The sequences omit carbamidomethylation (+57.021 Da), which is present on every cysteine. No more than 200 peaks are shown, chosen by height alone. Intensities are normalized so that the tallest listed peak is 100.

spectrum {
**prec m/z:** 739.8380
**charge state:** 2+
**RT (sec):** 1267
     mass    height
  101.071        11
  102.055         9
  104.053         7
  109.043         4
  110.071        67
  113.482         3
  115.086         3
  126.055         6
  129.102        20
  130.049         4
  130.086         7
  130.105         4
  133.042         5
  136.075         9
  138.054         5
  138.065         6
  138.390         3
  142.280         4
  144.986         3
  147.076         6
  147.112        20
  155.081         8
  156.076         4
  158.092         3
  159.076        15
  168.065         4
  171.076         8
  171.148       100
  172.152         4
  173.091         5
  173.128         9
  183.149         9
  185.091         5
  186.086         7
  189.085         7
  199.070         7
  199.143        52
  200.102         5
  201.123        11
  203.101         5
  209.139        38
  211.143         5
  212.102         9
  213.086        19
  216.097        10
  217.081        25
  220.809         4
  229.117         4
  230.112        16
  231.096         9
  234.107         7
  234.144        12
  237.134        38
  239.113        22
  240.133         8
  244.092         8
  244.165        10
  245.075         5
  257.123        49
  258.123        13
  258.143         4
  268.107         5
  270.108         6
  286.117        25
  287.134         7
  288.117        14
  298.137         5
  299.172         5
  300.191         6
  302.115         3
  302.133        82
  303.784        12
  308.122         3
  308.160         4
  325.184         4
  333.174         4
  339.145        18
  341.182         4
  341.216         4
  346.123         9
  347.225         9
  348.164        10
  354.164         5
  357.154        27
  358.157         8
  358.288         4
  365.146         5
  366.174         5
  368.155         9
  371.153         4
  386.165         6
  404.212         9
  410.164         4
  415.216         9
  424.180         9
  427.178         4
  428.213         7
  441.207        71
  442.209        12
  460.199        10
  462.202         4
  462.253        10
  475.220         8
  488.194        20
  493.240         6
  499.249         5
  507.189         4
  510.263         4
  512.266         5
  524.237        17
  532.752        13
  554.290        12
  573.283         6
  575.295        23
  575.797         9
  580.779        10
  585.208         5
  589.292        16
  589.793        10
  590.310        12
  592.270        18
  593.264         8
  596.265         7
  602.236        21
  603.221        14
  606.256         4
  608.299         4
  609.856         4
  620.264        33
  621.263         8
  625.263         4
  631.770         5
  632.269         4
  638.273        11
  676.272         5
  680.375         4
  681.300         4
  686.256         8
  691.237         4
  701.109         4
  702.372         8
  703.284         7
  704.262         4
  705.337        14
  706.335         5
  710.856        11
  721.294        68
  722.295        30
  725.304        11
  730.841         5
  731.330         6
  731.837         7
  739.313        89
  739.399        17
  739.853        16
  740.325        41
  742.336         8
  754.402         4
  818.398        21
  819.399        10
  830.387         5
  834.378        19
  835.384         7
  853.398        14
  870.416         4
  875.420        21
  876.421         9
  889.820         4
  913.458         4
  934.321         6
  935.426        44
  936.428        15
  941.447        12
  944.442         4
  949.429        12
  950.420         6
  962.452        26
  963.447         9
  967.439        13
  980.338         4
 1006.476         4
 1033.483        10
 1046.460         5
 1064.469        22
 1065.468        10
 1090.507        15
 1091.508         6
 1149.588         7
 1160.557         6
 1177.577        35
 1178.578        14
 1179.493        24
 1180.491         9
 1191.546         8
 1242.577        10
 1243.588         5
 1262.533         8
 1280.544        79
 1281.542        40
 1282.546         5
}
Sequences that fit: {"VVTDETEDQDLSK": 0.90}
PTMs: none
Calculated mass: 1477.6784 Da
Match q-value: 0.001
Residues whose order the peaks leave open: none
Fragment annotation:
* 101.07 = Q immonium
* 102.06 = E immonium
* 129.10 = y1-H2O
* 130.09 = y1-NH3
* 130.11 = y1-H2O isotope
* 147.11 = y1
* 171.15 = a2
* 172.15 = a2 isotope
* 199.14 = b2
* 234.14 = y2
* 300.19 = b3
* 346.12 = int. TDE
* 347.23 = y3
* 415.22 = b4
* 462.25 = y4
* 573.28 = y5-NH3
* 590.31 = y5
* 631.77 = y11-H2O++
* 632.27 = y11-H2O++ isotope
* 681.30 = y12-H2O++
* 705.34 = y6
* 706.34 = y6 isotope
* 730.84 = prec-H2O++
* 731.33 = prec-NH3++
* 731.84 = prec-NH3++ isotope
* 834.38 = y7
* 835.38 = y7 isotope
* 935.43 = y8
* 936.43 = y8 isotope
* 1046.46 = y9-H2O
* 1064.47 = y9
* 1065.47 = y9 isotope
* 1179.49 = y10
* 1180.49 = y10 isotope
* 1262.53 = y11-H2O
* 1280.54 = y11
* 1281.54 = y11 isotope
* 1282.55 = y11 2nd isotope

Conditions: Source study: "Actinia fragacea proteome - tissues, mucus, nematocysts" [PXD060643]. Sample origin: Actinia fragacea. Recorded for this sample: extract: SDT buffer protein extract, trypsin digest. The proteins had been digested by trypsin. Spectra were recorded on Q Exactive HF using HCD fragmentation.